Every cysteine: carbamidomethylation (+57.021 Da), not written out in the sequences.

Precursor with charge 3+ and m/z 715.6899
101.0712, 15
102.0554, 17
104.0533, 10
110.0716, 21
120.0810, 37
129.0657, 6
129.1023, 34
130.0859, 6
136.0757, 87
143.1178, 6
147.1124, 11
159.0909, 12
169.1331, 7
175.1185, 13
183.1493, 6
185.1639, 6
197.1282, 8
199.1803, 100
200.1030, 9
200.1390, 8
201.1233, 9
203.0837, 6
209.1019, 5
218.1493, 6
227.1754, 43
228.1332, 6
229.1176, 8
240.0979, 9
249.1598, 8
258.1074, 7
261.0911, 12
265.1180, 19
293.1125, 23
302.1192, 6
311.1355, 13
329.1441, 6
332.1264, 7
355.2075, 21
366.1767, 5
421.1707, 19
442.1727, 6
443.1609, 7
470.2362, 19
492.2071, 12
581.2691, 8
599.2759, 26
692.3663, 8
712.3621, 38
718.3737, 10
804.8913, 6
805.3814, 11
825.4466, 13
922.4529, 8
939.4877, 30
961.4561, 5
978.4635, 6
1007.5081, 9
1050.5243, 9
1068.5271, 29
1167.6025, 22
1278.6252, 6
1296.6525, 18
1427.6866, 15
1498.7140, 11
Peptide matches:
1. LLYEQAMEVENLLEDHAK [confident]
Molecular formula: C94H149N23O32S
Explained intensity: 84%
Bond coverage: 14 of 17
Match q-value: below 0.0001
Protein: Erythroid membrane-associated protein (Ermap, Q9JLN5)
Residues: 277-294
Taxon: Mus musculus
Annotation:
Q immonium 101.0712
E immonium 102.0554
M immonium 104.0533
H immonium 110.0716
y1-H2O 129.1023
y1-NH3 130.0859
Y immonium 136.0757
y1 147.1124
a2 199.1803
internal QA 200.1030
y2-H2O 200.1390
y2-NH3 201.1233
internal AM 203.0837
internal HA 209.1019
y2 218.1493
b2 227.1754
internal NL 228.1332
internal EV 229.1176
internal EQ-H2O 240.0979
internal EQ 258.1074
internal ME 261.0911
internal YE-CO 265.1180
internal YE 293.1125
internal EQA-H2O 311.1355
internal EQA 329.1441
internal AME 332.1264
y3 355.2075
internal YEQ 421.1707
y4 470.2362
internal YEQA 492.2071
y5-H2O 581.2691
y5 599.2759
y6 712.3621
b6 718.3737
y14-H2O^2+ 804.8913
y14-NH3^2+ 805.3814
y7 825.4466
y8-NH3 922.4529
y8 939.4877
b8 978.4635
y9-H2O 1050.5243
y9 1068.5271
y10 1167.6025
y11-H2O 1278.6252
y11 1296.6525
y12 1427.6866
y13 1498.7140

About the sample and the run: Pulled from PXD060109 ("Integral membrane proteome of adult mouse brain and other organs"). The specimen is from Mus musculus. Sample details: genotype: wild type; material: heart; extract: integral membrane fraction (carbonate-extracted); time: adult. The digestion used trypsin.